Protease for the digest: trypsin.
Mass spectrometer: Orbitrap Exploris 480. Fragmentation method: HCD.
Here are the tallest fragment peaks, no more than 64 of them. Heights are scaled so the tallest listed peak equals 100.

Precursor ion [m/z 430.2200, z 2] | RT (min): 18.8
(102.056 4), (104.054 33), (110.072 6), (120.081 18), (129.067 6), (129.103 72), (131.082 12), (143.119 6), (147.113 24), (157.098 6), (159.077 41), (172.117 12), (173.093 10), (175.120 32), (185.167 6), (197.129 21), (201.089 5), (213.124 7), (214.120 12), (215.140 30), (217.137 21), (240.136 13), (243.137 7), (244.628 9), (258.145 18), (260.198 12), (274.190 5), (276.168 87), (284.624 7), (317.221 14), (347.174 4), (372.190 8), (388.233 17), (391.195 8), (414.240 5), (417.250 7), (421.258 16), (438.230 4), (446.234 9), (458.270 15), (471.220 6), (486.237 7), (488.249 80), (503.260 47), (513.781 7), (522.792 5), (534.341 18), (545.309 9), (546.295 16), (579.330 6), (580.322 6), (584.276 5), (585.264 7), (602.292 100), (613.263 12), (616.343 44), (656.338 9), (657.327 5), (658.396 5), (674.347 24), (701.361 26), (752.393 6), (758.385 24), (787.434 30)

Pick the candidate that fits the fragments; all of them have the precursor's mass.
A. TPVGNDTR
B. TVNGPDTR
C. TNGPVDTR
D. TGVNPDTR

Candidate D: TGVNPDTR. For the b and y ions, the match counts are 5 for A, 8 for B, 5 for C and 12 for D.

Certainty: 99%
Matched peaks: {"y1": 175.120, "y2": 276.168, "y3": 391.195, "y4": 488.249, "y4 2+": 244.628, "y5": 602.292, "y6": 701.361, "y7": 758.385, "b2": 159.077, "b3": 258.145, "b4": 372.190, "b6": 584.276, "y4-NH3": 471.220, "y5-NH3": 585.264, "b3-H2O": 240.136, "a2": 131.082, "internal GV-CO": 129.103, "internal GV": 157.098, "internal VN": 214.120}